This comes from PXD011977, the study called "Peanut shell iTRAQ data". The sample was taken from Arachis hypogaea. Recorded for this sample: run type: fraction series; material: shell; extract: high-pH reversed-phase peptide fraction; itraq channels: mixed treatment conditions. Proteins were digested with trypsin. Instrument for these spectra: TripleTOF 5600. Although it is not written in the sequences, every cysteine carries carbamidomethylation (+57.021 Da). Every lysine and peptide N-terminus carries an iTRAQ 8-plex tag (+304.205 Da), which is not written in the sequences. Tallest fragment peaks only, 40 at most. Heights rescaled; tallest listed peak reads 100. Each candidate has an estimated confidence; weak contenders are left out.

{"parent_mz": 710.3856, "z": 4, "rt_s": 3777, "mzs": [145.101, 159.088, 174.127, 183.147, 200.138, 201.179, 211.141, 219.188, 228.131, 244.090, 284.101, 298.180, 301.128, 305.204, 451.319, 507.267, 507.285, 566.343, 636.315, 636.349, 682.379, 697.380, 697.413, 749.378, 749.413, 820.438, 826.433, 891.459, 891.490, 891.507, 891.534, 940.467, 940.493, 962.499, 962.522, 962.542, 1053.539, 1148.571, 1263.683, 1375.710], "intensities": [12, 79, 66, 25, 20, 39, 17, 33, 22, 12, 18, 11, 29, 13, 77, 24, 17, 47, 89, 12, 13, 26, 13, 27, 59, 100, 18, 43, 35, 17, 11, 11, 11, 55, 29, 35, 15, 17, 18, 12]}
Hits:
#1 SDELAAAWNIISPILNEMDK, probability 0.99
Elemental formula: C112[13C]14H204N30[15N]2O39S
Precursor mass error: +1.4 ppm
Matched intensity: 60%
Backbone bonds with an ion: 15 of 19
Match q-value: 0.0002
Protein match: Glucose-6-phosphate 1-dehydrogenase (Ahy_A06g027291, A0A445CN56)
Identified fragments: y1 (451.319), y2 (566.343), y3 (697.380), y4 (826.433), y5 (940.467), y6 (1053.539), y8 (1263.683), b2 (507.267), b3 (636.315), b4 (749.413), b5 (820.438), b6 (891.459), b7 (962.499), b8 (1148.571), b10 (1375.710), int. PI-CO (183.147), int. NI-CO (200.138), int. PI (211.141), int. NI (228.131), int. NE (244.090), int. WN (301.128)